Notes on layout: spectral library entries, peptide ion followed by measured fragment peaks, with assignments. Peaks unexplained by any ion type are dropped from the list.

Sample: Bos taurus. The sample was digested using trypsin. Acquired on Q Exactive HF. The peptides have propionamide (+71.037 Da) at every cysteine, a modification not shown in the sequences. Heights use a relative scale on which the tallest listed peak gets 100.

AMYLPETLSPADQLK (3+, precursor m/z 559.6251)
129.102 34 y(1)-H2O
130.087 14 y(1)-NH3
136.076 75 Imm-Y
147.112 20 y(1)
175.090 57 a(2)
203.084 31 b(2)
310.139 19 int. PET-H2O
328.148 23 int. PET
336.190 52 y(6)^2
366.149 33 b(3)
379.705 20 y(7)^2
412.181 15 int. PADQ
479.234 21 b(4)
574.316 18 y(5)
590.817 16 y(11)-H2O^2
599.823 13 y(11)^2
671.371 100 y(6)
758.403 69 y(7)
972.549 13 y(9)
Posterior probability: 0.99